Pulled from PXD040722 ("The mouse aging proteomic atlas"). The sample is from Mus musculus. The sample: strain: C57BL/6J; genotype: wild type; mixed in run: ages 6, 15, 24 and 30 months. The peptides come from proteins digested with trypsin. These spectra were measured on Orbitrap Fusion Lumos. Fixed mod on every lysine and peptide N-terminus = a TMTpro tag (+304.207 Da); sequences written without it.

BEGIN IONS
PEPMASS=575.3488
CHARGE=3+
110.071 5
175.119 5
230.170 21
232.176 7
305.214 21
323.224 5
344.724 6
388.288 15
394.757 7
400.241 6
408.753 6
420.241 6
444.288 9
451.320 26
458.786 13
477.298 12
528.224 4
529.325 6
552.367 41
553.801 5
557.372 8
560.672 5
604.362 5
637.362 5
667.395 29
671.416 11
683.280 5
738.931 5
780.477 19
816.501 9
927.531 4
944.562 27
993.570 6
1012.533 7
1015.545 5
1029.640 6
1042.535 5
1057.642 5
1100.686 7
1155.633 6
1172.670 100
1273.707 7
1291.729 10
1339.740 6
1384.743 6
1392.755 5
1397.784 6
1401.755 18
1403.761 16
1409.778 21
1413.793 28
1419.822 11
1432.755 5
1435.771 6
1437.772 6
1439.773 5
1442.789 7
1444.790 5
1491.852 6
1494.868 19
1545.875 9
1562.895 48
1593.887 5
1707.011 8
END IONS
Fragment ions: 305.214 (whole tag), 344.724 (b3²⁺), 400.241 (b4-NH3²⁺), 408.753 (b4²⁺), 451.320 (y1), 529.325 (b6²⁺), 552.367 (y2), 557.372 (b2-NH3), 637.362 (b8²⁺), 667.395 (y3), 671.416 (b3-NH3), 780.477 (y4), 816.501 (b4), 927.531 (b5-NH3), 944.562 (b5), 1057.642 (b6), 1155.633 (b7-NH3), 1172.670 (b7), 1273.707 (b8)
Possible identities:
1. RINQQLDTK 99%
Modified residues: only the fixed ones | Elemental formula: C62[13C]14H132N18[15N]4O22 | Precursor error: +0.5 ppm | Share of listed intensity explained: 44% | Backbone bonds with an ion: 6 of 8 | Precursor neutral mass: 1723.025 Da | Order taken from the database: R1-N3